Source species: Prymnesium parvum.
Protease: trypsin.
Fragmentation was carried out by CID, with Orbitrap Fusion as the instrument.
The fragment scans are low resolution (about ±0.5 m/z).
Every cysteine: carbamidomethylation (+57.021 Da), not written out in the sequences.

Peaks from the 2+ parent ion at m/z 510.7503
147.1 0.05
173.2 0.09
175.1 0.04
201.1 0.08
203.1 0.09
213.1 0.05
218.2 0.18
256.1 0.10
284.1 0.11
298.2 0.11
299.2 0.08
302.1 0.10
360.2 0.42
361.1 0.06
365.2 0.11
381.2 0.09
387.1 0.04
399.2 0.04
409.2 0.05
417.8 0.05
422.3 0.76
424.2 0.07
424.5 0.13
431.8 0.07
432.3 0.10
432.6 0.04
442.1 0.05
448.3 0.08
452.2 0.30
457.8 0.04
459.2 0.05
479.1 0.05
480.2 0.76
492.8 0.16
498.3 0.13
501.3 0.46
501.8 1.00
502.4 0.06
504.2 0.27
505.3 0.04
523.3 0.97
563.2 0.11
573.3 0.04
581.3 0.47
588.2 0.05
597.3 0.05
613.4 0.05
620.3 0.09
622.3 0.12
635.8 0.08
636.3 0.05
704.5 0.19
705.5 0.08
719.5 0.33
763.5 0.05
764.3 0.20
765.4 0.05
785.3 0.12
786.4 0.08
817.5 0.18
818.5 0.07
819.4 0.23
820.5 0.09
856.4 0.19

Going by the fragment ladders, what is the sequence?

The uncharged mass of the precursor at m/z 510.7503 (2+) is 1019.486 Da.

y series from the C-terminal end, starting value H2O + H+ (19.018):
y1 147.1: +128.1 = K/Q
y2 218.2: +71.1 = A
y3 365.2: +147.0 = F
y4 422.3: +57.1 = G
y5 523.3: +101.0 = T
y6 622.3: +99.0 = V
y7 719.5: +97.2 = P
Gap from the last y ion to MH+: 301.0 = possibly D + W (order not shown)

b series, N-terminal residue first, counted from a proton (1.007):
b(n) 302.1: +301.1 = possibly D + W (order not shown)
b(n) 399.2: +97.1 = P
b(n) 498.3: +99.1 = V

Reading, N- to C-terminus: {301.1}PVTGFA(K/Q) (unresolved stretches are given as masses).

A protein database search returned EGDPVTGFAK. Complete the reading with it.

The gap of 301.1 is EGD, calculated 301.091.
Calculated mass 1019.492 Da; observed 1019.486 Da.

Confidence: very strong, 99%
Assigned peaks: 501.8 p-H2O^2+, 523.3 y5, 422.3 y4, 480.2 b5-H2O, 581.3 b6-H2O, 360.2 y7^2+, 719.5 y7, 856.4 b9-H2O, 817.5 y8-NH3, 218.2 y2, 498.3 b5, 622.3 y6, 785.3 b8-H2O, 365.2 y3, 284.1 b3-H2O, 302.1 b3, 381.2 b4-H2O, 201.1 y2-NH3, 818.5 y8-NH3 iso1, 417.8 y8^2+, 147.1 y1, 399.2 b4